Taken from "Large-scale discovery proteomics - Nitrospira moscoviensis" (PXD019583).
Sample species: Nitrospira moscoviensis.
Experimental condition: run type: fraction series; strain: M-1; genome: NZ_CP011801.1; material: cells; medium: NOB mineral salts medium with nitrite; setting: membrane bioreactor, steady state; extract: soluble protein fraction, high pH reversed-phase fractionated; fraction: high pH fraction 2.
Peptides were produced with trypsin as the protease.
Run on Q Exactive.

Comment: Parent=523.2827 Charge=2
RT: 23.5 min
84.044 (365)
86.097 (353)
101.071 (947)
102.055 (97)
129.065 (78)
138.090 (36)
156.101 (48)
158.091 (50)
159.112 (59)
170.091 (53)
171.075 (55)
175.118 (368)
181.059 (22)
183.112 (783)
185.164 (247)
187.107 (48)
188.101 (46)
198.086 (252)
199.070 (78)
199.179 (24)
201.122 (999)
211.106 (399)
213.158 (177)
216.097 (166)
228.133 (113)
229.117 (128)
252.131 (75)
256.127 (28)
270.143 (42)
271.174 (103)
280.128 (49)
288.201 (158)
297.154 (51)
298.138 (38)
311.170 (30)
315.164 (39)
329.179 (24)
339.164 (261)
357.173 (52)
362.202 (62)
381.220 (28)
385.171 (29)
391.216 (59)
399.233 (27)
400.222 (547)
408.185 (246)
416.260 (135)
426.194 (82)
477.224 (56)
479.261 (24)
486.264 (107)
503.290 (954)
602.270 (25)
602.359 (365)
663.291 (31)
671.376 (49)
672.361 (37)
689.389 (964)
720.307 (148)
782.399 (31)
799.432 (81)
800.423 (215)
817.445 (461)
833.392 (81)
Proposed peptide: EVQSVSQLR (0.99)
Modified residues: none | Elemental formula: C43H76N14O16 | Precursor mass error: -5.3 ppm | Intensity explained: 77% | Bonds covered: 7 of 8 | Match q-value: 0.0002 | Organism: Nitrospira moscoviensis | Measured neutral mass: 1044.551 Da
Ion assignments: 84.044 [imm. E-H2O], 86.097 [imm. L/I], 101.071 [imm. Q], 102.055 [a1], 158.091 [y1-NH3], 159.112 [internal SV-CO], 175.118 [y1], 187.107 [internal SV], 188.101 [internal QS-CO], 198.086 [internal QS-H2O], 201.122 [a2], 211.106 [b2-H2O], 216.097 [internal QS], 228.133 [internal VQ], 229.117 [b2], 271.174 [y2-NH3], 288.201 [y2], 297.154 [internal VQS-H2O], 315.164 [internal VQS], 329.179 [a3], 339.164 [b3-H2O], 357.173 [b3], 399.233 [y3-NH3], 400.222 [y7-H2O(2+)], 416.260 [y3], 426.194 [b4-H2O], 486.264 [y4-NH3], 503.290 [y4], 602.359 [y5], 671.376 [y6-H2O], 672.361 [y6-NH3], 689.389 [y6], 799.432 [y7-H2O], 800.423 [y7-NH3], 817.445 [y7]